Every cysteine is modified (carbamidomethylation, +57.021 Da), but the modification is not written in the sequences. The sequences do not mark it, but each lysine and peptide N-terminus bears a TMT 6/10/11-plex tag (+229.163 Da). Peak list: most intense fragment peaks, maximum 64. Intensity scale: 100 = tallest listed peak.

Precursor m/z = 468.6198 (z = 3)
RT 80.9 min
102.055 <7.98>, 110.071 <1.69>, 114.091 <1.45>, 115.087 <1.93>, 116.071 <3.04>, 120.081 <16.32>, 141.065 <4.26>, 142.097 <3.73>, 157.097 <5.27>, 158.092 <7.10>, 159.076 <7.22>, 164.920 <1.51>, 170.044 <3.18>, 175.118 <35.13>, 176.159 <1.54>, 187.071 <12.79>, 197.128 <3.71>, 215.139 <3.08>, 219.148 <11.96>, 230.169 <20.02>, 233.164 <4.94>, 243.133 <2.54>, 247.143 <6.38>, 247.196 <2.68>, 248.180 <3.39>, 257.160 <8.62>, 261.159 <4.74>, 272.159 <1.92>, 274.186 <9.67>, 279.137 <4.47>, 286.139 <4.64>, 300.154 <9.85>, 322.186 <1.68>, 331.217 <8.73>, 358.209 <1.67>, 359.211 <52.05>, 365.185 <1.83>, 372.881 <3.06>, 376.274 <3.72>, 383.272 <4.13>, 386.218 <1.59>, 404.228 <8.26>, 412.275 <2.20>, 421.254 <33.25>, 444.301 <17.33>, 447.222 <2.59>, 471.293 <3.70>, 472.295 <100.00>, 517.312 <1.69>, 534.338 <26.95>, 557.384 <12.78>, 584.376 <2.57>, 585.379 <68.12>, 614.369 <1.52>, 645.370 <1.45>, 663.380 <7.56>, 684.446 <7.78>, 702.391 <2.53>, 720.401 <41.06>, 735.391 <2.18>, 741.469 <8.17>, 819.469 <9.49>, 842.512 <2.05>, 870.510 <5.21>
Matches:
#1 ELIVGEIFVR (confidence 99%)
Modifications: only the fixed ones
Cleavages seen: 9 of 9
Measured neutral mass: 1402.838 Da
Residues whose order the peaks leave open: none
Peaks accounted for: 472.30 b2 | 585.38 b3 | 359.21 b1 | 720.40 y6 | 175.12 y1 | 421.25 y3 | 534.34 y4 | 230.17 whole tag | 444.30 a2 | 120.08 Imm-F | 187.07 GE internal | 557.38 a3 | 219.15 FV-CO internal | 300.15 GEI internal | 274.19 y2 | 819.47 y7 | 331.22 a1 | 257.16 y2-NH3 | 404.23 y3-NH3 | 741.47 b5 | 102.06 Imm-E | 684.45 b4 | 663.38 y5 | 159.08 GE-CO internal | 158.09 y1-NH3 | 247.14 FV internal | 157.10 VG internal | 870.51 b6 | 233.16 IF-CO internal | 261.16 IF internal | 286.14 VGE internal | 215.14 EI-CO internal | 447.22 GEIF internal | 243.13 EI internal | 702.39 y6-H2O | 842.51 a6 | 517.31 y4-NH3 | 645.37 y5-H2O

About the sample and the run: The origin of the sample is Mus musculus. Sample conditions: material: CD4+ T cell blasts; extract: streptavidin affinity purification; mixed: p110δ-AviTag vs control pull-down, unstimulated vs TCR-stimulated. Proteolysis was carried out with trypsin. Fragmentation: HCD; instrument: Q Exactive Plus.